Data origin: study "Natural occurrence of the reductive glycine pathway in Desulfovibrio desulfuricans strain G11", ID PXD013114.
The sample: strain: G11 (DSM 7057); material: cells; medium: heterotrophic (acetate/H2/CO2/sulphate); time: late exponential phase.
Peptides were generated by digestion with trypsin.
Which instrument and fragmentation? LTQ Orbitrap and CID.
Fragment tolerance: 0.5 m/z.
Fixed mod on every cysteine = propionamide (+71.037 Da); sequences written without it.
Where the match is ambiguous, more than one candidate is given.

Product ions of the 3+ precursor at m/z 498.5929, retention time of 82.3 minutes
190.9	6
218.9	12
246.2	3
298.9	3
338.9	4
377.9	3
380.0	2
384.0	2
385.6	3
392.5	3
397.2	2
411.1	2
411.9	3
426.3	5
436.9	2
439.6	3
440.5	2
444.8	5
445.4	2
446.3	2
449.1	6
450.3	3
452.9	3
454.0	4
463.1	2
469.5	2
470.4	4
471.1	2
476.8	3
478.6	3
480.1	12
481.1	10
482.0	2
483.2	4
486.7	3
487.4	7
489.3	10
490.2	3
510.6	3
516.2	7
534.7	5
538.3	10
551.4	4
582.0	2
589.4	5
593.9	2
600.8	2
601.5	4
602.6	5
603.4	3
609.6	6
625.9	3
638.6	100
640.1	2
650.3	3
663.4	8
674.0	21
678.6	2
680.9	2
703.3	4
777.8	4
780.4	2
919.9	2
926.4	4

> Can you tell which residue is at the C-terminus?
Lysine, K.

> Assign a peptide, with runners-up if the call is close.
FAAEMLKEEINAK, 99%

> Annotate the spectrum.
218.9: b_2, 538.3: y_9^2, 638.6: y_11^2 or b_11^2, 663.4: b_6, 674.0: y_12^2, 703.3: y_6